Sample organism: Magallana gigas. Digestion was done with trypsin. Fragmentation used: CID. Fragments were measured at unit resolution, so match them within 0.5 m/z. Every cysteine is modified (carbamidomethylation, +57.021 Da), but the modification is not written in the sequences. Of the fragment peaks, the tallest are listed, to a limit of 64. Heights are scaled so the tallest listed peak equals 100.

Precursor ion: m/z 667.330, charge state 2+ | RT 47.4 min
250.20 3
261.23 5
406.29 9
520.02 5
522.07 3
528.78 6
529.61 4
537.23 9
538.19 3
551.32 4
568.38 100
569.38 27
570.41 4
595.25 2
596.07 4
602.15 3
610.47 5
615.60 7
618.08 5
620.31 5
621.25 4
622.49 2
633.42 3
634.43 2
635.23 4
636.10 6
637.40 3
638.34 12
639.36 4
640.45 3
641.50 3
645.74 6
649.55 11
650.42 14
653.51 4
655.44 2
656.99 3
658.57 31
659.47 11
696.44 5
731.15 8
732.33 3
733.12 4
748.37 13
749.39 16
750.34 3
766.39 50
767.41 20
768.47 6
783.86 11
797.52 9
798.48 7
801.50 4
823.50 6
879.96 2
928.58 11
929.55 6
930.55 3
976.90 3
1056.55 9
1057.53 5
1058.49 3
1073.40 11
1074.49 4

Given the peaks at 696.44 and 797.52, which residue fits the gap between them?
The spacing of 101.08 matches threonine (T), whose residue mass is 101.05.

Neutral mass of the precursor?
1332.645 Da [(m/z − 1.00728) × 2].

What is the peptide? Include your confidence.
- NYQMTQPPINK (0.99)

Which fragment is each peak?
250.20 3 a2
261.23 5 unassigned
406.29 9 b3
520.02 5 unassigned
522.07 3 unassigned
528.78 6 unassigned
529.61 4 unassigned
537.23 9 b4
538.19 3 b4 isotope
551.32 4 unassigned
568.38 100 y5
569.38 27 y5 isotope
570.41 4 unassigned
595.25 2 unassigned
596.07 4 unassigned
602.15 3 unassigned
610.47 5 unassigned
615.60 7 unassigned
618.08 5 unassigned
620.31 5 b5-18
621.25 4 unassigned
622.49 2 unassigned
633.42 3 unassigned
634.43 2 unassigned
635.23 4 unassigned
636.10 6 unassigned
637.40 3 unassigned
638.34 12 b5
639.36 4 b5 isotope
640.45 3 unassigned
641.50 3 unassigned
645.74 6 unassigned
649.55 11 unassigned
650.42 14 unassigned
653.51 4 unassigned
655.44 2 unassigned
656.99 3 unassigned
658.57 31 prec-18^2
659.47 11 unassigned
696.44 5 y6
731.15 8 unassigned
732.33 3 unassigned
733.12 4 unassigned
748.37 13 b6-18
749.39 16 b6-17
750.34 3 b6-17 isotope
766.39 50 b6
767.41 20 b6 isotope
768.47 6 unassigned
783.86 11 unassigned
797.52 9 y7
798.48 7 unassigned
801.50 4 unassigned
823.50 6 unassigned
879.96 2 unassigned
928.58 11 y8
929.55 6 y8 isotope
930.55 3 unassigned
976.90 3 unassigned
1056.55 9 y9 or b9-17
1057.53 5 unassigned
1058.49 3 unassigned
1073.40 11 unassigned
1074.49 4 unassigned